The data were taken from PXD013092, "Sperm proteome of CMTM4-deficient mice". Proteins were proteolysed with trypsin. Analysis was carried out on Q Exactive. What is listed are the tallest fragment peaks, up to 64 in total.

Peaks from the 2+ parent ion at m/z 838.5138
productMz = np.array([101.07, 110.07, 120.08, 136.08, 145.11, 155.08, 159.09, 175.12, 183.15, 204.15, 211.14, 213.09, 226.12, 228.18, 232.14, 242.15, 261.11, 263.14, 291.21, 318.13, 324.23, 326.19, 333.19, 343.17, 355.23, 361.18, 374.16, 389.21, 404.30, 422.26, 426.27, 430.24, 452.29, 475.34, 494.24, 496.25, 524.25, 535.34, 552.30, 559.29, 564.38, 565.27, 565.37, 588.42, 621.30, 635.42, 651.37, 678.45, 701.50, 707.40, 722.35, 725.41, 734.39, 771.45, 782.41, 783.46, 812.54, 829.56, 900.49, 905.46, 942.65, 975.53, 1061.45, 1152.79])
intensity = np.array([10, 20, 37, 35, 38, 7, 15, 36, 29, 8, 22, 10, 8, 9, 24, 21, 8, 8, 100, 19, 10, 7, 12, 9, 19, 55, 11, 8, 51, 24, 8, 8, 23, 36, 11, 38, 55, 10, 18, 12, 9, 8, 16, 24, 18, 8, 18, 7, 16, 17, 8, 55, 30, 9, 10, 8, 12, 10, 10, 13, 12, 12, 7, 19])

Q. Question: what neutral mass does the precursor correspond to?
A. Taking the proton mass 1.00728 off the m/z and then multiplying by 2 gives 1675.013 Da.

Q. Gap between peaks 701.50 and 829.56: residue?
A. The observed gap, 128.06, agrees with the residue mass of glutamine (Q), 128.06.

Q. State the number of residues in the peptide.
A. 12 amino acid residues.

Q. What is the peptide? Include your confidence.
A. (itraq4)-SEYPIIQLLALK(itraq4) [99%]

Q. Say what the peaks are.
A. immonium Q 101.07, immonium Y 136.08, tag ion 145.11, int PI-CO 183.15, a1 204.15, int PI 211.14, b1 232.14, int IQ 242.15, y1 291.21, int PII 324.23, a2 333.19, b2-H2O 343.17, int IIQ 355.23, b2 361.18, y2 404.30, int QLLA 426.27, int PIIQ 452.29, y3 475.34, a3 496.25, b3 524.25, int PIIQL 565.37, y4 588.42, b4 621.30, int PIIQLL 678.45, y5 701.50, b5 734.39, y6-NH3 812.54, y6 829.56, y7 942.65, b7 975.53, y9 1152.79

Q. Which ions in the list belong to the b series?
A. b1, b2, b3, b4, b5 and b7.

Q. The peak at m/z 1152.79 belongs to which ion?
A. m/z 1152.79 represents y9, namely the last 9 residues (PIIQLLALK), charge 1+.